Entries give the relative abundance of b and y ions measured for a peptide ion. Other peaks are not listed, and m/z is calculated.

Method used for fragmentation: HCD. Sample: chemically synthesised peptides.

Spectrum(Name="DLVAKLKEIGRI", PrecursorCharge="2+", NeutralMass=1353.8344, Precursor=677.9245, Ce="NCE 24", peaks={132.102: (15, "y1"), 229.118: (44, "b2"), 288.203: (8, "y2"), 328.187: (52, "b3"), 345.224: (23, "y3"), 399.224: (35, "b4"), 458.309: (44, "y4"), 478.816: (27, "y8^2"), 514.335: (82, "y9^2"), 527.319: (10, "b5"), 563.869: (65, "y10^2"), 587.351: (54, "y5"), 612.377: (100, "b11^2"), 620.411: (90, "y11^2"), 640.403: (48, "b6"), 715.446: (73, "y6"), 768.498: (17, "b7"), 828.530: (85, "y7"), 897.540: (23, "b8"), 956.625: (28, "y8"), 1010.624: (10, "b9"), 1027.662: (39, "y9"), 1126.731: (8, "y10")})

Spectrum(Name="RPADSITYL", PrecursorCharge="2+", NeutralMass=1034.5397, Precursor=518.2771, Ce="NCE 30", peaks={132.102: (21, "y1"), 295.165: (47, "y2"), 371.198: (13, "b7^2"), 396.213: (3, "y3"), 440.225: (8, "b4"), 452.730: (4, "b8^2"), 527.257: (16, "b5"), 640.341: (37, "b6"), 741.389: (100, "b7"), 904.452: (38, "b8")})

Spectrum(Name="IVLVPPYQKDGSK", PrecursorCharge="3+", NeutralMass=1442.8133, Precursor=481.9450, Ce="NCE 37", peaks={147.113: (6, "y1"), 213.160: (56, "b2"), 234.145: (3, "y2"), 291.166: (14, "y3"), 326.244: (6, "b3"), 406.193: (6, "y4"), 413.209: (3, "y7^2"), 461.735: (44, "y8^2"), 510.261: (100, "y9^2"), 534.288: (9, "y5"), 662.347: (11, "y6"), 825.410: (18, "y7"), 922.463: (53, "y8"), 1019.516: (37, "y9")})

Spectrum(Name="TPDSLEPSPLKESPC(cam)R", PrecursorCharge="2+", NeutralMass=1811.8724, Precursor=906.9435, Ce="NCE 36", peaks={175.119: (4, "y1"), 199.108: (5, "b2"), 314.135: (8, "b3"), 401.167: (16, "b4"), 432.202: (7, "y3"), 493.758: (6, "y8^2"), 514.251: (9, "b5"), 519.234: (18, "y4"), 537.274: (3, "y9^2"), 585.800: (8, "y10^2"), 643.293: (9, "b6"), 648.277: (9, "y5"), 750.380: (4, "y13^2"), 776.372: (8, "y6"), 807.893: (2, "y14^2"), 856.420: (4, "y15^2"), 889.456: (3, "y7"), 986.509: (16, "y8"), 1073.541: (7, "y9"), 1170.594: (100, "y10"), 1299.636: (15, "y11"), 1412.720: (3, "y12"), 1499.752: (2, "y13"), 1614.779: (2, "y14")})

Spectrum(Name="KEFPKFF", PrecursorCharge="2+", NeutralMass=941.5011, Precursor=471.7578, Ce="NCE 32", peaks={166.086: (100, "y1"), 258.145: (11, "b2"), 313.155: (63, "y2"), 389.218: (18, "b6^2"), 405.213: (47, "b3"), 441.250: (32, "y3"), 502.266: (29, "b4"), 538.302: (92, "y4"), 630.361: (55, "b5"), 685.371: (50, "y5"), 777.429: (13, "b6"), 814.413: (13, "y6")})

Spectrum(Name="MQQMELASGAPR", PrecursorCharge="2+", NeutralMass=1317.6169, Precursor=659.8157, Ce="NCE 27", peaks={260.106: (68, "b2"), 272.172: (22, "y2"), 388.165: (42, "b3"), 400.230: (22, "y4"), 487.262: (40, "y5"), 519.205: (5, "b4"), 530.266: (5, "y10^2"), 558.299: (61, "y6"), 648.248: (5, "b5"), 671.383: (50, "y7"), 800.426: (54, "y8"), 931.467: (77, "y9"), 1059.525: (100, "y10")})